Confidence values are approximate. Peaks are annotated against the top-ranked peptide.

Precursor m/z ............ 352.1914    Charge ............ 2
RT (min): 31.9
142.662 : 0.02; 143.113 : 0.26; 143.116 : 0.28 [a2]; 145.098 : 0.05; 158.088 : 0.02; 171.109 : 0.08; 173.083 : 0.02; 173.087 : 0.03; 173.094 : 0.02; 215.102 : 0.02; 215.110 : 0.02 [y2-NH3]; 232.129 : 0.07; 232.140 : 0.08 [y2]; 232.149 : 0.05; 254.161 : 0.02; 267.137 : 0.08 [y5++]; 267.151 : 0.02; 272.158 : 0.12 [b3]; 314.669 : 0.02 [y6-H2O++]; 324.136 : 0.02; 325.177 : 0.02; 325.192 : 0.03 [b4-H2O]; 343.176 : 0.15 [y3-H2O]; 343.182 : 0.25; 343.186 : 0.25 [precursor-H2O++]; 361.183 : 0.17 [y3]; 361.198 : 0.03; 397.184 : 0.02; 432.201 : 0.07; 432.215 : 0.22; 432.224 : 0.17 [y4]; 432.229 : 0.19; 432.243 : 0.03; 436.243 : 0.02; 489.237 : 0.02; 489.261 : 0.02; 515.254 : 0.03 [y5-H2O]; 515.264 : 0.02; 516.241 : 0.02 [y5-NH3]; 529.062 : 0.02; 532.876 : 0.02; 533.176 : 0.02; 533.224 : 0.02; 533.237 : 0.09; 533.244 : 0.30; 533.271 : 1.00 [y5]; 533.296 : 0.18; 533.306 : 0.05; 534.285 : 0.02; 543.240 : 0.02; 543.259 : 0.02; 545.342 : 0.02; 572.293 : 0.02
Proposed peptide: GITAEGR (highly likely, 95%)
Calculated monoisotopic mass: 702.3661 Da | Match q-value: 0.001 | Species: Chlamydomonas reinhardtii | Precursor neutral mass: 702.368 Da

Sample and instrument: Taxonomy: Chlamydomonas reinhardtii. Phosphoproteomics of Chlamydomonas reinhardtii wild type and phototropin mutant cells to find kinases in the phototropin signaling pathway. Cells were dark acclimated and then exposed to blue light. Protease for the digest: trypsin. Spectra were acquired on TripleTOF 5600.